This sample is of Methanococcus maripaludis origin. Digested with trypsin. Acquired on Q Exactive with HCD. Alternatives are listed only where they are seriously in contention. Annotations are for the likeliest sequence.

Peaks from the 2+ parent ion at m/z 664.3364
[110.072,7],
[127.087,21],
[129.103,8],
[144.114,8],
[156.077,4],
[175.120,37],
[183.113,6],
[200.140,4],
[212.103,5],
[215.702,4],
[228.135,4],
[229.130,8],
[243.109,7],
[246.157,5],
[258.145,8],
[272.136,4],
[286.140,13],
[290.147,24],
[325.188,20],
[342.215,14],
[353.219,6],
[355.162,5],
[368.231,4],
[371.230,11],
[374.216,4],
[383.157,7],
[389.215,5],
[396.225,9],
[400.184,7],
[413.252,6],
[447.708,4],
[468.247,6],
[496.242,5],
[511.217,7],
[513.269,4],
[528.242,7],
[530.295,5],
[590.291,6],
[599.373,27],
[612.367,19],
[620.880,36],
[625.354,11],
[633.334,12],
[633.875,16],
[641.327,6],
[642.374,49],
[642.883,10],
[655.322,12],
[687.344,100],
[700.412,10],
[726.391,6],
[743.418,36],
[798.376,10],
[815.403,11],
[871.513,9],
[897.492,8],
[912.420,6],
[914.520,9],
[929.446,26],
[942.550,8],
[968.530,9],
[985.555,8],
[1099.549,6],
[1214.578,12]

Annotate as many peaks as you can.
y1 +R: 175.12
y2 +D: 290.15
y3 +V: 389.22
y5 +SN: 590.29
y6 +P: 687.34
y7 +Q: 815.40
y8 +N: 929.45
y10 +GL: 1099.55
y11 +N[Deamidated]: 1214.58
b3 +IN[Deamidated]G: 286.14
b5 +LN: 513.27
b6 +Q: 641.33
y2-18: 272.14
y7-17: 798.38
y8-17: 912.42
b5-17: 496.24
a3: 258.15
internal-N[Deamidated]GLN: 400.18

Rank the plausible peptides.
IN[Deamidated]GLNQPSNVDR
ID confidence: 99%